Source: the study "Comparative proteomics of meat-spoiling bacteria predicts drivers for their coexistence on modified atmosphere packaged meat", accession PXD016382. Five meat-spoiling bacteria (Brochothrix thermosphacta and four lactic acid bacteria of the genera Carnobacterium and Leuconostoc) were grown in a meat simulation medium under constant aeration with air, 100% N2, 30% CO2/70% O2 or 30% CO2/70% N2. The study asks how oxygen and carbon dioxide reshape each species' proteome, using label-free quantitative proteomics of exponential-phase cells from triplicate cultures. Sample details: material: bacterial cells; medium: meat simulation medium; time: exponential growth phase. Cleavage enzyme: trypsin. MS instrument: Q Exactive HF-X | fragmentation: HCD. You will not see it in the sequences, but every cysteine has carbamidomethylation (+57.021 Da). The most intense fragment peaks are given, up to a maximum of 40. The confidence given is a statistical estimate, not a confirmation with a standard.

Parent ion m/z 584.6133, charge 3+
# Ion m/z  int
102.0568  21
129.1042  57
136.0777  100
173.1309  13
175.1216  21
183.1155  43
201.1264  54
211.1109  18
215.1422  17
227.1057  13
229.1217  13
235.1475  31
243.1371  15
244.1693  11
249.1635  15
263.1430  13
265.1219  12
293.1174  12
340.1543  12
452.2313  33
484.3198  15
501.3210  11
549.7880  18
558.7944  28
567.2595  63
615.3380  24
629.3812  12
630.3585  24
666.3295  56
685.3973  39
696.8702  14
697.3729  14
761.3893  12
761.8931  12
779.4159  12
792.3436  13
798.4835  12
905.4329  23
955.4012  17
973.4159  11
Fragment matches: 102.06 E immonium; 136.08 Y immonium; 175.12 y1+; 211.11 b2-NH3+; 452.23 y3+; 567.26 y4+; 666.33 y5+; 779.42 y6+; 955.40 b9-H2O+; 973.42 b9+
Proposed sequence: LNHEGN[Deamidated]GYSLVDYNR [0.55] / LN[Deamidated]HEGNGYSLVDYNR [0.25] / anything else [0.20]
Neutral mass: 1750.818 Da